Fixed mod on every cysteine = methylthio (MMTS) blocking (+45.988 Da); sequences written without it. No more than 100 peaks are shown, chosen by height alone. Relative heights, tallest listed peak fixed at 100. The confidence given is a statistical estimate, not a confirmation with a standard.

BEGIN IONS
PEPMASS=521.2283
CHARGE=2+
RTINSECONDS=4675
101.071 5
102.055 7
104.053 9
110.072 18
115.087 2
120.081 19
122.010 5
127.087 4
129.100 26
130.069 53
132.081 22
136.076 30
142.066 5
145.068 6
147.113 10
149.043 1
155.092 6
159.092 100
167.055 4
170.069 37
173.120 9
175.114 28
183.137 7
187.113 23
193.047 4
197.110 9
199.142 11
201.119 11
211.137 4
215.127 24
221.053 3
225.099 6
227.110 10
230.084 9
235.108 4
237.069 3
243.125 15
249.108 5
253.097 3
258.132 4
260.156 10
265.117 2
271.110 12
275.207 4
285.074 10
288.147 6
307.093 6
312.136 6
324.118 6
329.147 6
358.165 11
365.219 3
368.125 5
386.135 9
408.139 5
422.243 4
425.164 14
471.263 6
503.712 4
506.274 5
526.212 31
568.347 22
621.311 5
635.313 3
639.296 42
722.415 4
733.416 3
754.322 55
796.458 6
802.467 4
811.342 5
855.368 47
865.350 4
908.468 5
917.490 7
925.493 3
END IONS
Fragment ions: y2 324.118, y3 425.164, y4 526.212, y5 639.296, y6 754.322, y7 855.368, y2-NH3 307.093, y3-NH3 408.139, imm. W 159.092
Proposed peptide: WTDLTTCR
Confidence: 0.99
Molecular formula: C43H68N12O14S2 | Bonds covered: 6 of 7 | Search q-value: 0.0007 | Observed mass: 1040.442 Da

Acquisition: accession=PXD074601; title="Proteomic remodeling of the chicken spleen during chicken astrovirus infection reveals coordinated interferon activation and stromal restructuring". organism=Gallus gallus. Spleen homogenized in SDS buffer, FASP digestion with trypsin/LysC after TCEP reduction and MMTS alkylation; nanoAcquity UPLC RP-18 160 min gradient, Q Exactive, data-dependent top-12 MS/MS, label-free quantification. Sample conditions: strain: specific-pathogen-free White Leghorn; material: spleen; time: 4 days post-infection. The proteins underwent trypsin digestion. Instrument: Q Exactive.